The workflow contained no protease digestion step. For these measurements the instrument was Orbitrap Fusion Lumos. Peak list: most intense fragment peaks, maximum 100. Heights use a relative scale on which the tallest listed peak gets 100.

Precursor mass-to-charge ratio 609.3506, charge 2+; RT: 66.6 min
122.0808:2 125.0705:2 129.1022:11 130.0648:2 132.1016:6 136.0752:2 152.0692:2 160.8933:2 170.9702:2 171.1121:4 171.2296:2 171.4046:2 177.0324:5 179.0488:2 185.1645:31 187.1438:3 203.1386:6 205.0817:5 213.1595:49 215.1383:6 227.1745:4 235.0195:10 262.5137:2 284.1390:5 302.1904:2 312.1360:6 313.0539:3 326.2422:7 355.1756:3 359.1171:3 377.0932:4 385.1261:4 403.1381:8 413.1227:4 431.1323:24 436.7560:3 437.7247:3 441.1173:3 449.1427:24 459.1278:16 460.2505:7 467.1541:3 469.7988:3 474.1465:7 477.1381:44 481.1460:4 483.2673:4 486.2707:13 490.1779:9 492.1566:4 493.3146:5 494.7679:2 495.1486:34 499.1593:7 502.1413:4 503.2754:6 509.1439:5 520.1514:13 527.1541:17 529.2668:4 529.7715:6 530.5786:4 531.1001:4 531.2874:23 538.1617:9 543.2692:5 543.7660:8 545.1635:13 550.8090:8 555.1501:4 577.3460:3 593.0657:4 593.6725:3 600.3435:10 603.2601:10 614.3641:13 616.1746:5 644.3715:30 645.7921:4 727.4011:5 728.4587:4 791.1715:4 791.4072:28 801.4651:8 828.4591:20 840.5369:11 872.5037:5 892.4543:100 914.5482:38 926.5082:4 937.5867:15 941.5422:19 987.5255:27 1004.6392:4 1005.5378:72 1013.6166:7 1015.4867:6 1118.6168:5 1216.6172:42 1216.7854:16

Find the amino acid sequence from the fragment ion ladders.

Precursor m/z = 609.3506, charge = 2+, neutral mass = 1216.687 Da.

In the y series, reading runs from the C-terminus and begins at water plus a proton (19.018):
y ion 205.0817: +186.0639 = a gap consistent with W, or A + D, or E + G
y ion 460.2505: +255.1688 = a gap consistent with R + V
y ion 531.2874: +71.0369 = A
y ion 644.3715: +113.0841 = L/I
y ion 791.4072: +147.0357 = M(+15.99)
y ion 892.4543: +101.0471 = T
y ion 1005.5378: +113.0835 = L/I
y ion 1118.6168: +113.0790 = L/I
Step from the last y ion to MH+: 99.08 = V

The b ions, taken from the N-terminus, build up from a proton (1.007):
b2 213.1595: +212.1522 = a gap consistent with L/I + V
b3 326.2422: +113.0827 = L/I
b ion 914.5482: +588.3060 = an unresolved gap
b ion 1013.6166: +99.0684 = V
Interval from the last b ion to the full peptide (MH+ less H2O): 186.07 = a gap consistent with W, or A + D, or E + G

Between the cleavages of b 914.5482 and y 460.2505, by the precursor mass: 156.10 = R

So far the sequence reads VLLTM[Oxidation]LARV(186.0639 Da), with masses in place of the unread parts. L stands for leucine or isoleucine, which have the same mass.

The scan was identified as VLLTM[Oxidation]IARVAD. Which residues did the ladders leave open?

Gap 186.0639 -> AD (186.064)
The whole peptide comes to 1216.685 Da, against 1216.687 measured.

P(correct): 0.99
Labelled peaks:
  205.0817 y2
  460.2505 y4
  531.2874 y5
  644.3715 y6
  791.4072 y7
  892.4543 y8
  1005.5378 y9
  503.2754 y9^2
  1118.6168 y10
  213.1595 b2
  326.2422 b3
  914.5482 b8
  1013.6166 b9
  828.4591 y8-CH4SO
  437.7247 y8-H2O^2
  941.5422 y9-CH4SO
  987.5255 y9-H2O
  550.8090 y10-H2O^2
  185.1645 a2
  577.3460 precursor-CH4SO^2
  600.3435 precursor-H2O^2
  171.1121 int VA
  187.1438 int LT-CO
  215.1383 int LT
  227.1745 int LL